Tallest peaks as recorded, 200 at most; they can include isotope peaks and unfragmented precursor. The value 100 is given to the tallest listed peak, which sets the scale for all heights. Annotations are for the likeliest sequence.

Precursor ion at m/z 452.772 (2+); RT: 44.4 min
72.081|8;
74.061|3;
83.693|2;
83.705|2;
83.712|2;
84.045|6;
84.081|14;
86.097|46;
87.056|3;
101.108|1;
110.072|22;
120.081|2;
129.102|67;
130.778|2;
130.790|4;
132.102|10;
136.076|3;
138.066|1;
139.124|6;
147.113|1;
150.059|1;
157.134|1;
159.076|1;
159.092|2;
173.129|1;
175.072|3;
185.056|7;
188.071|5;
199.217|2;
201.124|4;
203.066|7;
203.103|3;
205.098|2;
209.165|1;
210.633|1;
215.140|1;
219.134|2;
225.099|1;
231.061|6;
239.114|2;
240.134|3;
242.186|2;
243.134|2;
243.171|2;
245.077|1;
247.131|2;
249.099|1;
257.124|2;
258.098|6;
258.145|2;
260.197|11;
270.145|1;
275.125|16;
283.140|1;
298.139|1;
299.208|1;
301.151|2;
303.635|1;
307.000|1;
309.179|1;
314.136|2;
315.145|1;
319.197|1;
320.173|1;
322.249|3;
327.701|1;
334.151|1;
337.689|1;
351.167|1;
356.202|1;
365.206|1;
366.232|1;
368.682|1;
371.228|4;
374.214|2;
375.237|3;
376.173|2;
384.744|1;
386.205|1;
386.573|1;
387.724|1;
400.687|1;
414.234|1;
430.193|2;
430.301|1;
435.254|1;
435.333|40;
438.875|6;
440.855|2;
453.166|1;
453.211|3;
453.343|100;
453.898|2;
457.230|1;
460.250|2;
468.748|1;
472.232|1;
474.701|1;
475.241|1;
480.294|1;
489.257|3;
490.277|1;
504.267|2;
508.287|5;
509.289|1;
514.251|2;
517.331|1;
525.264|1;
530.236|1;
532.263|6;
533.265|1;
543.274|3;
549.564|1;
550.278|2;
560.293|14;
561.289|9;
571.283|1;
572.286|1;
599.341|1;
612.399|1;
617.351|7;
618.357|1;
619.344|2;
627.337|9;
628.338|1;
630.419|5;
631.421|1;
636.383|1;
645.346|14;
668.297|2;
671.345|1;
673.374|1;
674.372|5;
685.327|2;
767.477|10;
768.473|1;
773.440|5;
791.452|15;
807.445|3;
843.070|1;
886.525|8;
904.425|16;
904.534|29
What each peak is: 132.102 y(1) +L, 260.197 y(2) +K, 430.301 y(4) +GL, 630.419 y(6) +TV, 767.477 y(7) +H, 275.125 b(2) +HH, 376.173 b(3) +T, 475.241 b(4) +V, 532.263 b(5) +G, 645.346 b(6) +L, 773.440 b(7) +K, 242.186 y(2)-H2O, 243.171 y(2)-NH3, 375.237 y(7)-H2O(2+), 457.230 b(4)-H2O, 514.251 b(5)-H2O, 627.337 b(6)-H2O, 247.131 a(2), 504.267 a(5), 617.351 a(6), 904.534 precursor, 240.134 int. TVG-H2O, 258.145 int. TVG, 299.208 int. GLK, 371.228 int. TVGL, 72.081 Imm-V, 74.061 Imm-T, 84.081 Imm-K-NH3, 86.097 Imm-L/I, 101.108 Imm-K, 110.072 Imm-H, 533.265 b(5) iso1, 618.357 a(6) iso1, 628.338 b(6)-H2O iso1, 631.421 y(6) iso1, 768.473 y(7) iso1
Interpretation: HHTVGLKL - very high
Elemental formula: C41H69N13O10; Calculated monoisotopic mass: 903.5290 Da; Explained intensity: 35%; Backbone bonds with an ion: 7 of 7; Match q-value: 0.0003; Taxon: Homo sapiens

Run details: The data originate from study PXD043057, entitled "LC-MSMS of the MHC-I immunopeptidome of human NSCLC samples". Sample: Homo sapiens. Sample details: material: lung tumor tissue; clinical group: non-small cell lung carcinoma; extract: MHC class I immunoprecipitation (W6/32), eluted peptides. Take into account that no protease digestion was applied to these peptides. MS/MS acquired on orbitrap.